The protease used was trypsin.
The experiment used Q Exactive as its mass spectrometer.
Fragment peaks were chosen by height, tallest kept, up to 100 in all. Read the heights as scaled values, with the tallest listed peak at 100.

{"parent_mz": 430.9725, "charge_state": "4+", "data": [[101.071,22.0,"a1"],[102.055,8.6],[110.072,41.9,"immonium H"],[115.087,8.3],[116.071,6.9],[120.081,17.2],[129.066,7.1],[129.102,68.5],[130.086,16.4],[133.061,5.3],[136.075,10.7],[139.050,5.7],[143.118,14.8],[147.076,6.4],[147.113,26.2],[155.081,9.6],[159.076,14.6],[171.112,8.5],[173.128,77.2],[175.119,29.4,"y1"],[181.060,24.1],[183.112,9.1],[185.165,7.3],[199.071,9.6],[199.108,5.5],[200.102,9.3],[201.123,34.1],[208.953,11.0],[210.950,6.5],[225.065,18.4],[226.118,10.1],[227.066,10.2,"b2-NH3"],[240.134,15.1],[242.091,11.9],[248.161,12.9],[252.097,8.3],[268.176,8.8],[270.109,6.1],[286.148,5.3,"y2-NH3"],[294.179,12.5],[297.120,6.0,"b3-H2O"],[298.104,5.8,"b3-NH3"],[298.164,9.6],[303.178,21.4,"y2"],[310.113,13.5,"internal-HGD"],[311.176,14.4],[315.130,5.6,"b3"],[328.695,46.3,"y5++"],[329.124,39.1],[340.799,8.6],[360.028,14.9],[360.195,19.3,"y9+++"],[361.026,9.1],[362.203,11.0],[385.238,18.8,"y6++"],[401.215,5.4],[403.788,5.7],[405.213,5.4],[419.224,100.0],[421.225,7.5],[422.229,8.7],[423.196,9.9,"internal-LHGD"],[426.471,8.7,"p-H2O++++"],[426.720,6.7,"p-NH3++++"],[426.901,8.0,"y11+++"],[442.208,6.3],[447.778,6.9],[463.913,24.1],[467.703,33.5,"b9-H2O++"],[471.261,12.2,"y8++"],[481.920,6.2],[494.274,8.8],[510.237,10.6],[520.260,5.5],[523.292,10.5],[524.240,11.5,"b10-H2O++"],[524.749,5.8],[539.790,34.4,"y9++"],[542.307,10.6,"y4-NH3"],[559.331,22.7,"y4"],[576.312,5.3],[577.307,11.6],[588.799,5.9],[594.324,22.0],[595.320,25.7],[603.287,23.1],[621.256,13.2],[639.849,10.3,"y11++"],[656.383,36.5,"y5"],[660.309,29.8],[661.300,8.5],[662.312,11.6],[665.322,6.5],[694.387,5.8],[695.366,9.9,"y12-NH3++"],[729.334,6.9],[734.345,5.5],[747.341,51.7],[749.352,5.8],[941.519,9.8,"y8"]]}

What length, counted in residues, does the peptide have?
Peptide length = 15 residues.

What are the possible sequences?
QDAQSLHGDIPQKQR
Estimated confidence: 99%

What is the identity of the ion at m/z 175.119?
m/z 175.119 = y1; the last residue (R), charge 1+.

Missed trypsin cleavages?
Yes; the enzyme missed 1, after K13.

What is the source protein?
Nucleolar RNA helicase 2 (Ddx21, Q9JIK5), residues 534 to 548.